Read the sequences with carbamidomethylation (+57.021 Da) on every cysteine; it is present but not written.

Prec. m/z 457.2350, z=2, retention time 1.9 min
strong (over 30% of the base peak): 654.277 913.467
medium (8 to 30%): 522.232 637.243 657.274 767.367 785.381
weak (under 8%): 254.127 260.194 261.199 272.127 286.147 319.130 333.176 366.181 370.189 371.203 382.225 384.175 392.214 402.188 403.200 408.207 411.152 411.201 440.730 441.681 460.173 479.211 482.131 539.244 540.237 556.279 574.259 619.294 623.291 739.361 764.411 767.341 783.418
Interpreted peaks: 654.277 is b5, 767.367 is b6, 637.243 is b5-NH3, 402.188 is b3, 384.175 is b3-H2O, 260.194 is y2, 539.244 is b4, 319.130 is b5-NH3²⁺, 764.411 is y6-H2O, 739.361 is a6, 408.207 is internal NRH
Assignment: MNRHDLK (confidence 0.90)
Modifications: none; Mass error: -4.9 ppm; Share of listed intensity explained: 42%; Bonds covered: 4 of 6; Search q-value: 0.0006; From protein: ASC-1 homology domain protein (CCNA_00804, A0A0H3C5L6); Protein positions: 1-7; Neutral mass: 912.455 Da; Order not shown by the fragments: M1-R3

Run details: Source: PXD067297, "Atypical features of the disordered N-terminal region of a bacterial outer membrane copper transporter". The sample was prepared from Caulobacter vibrioides NA1000. The sample: strain: NA1000; medium: PYE. The proteins had been digested by trypsin. Spectra were acquired on timsTOF Pro.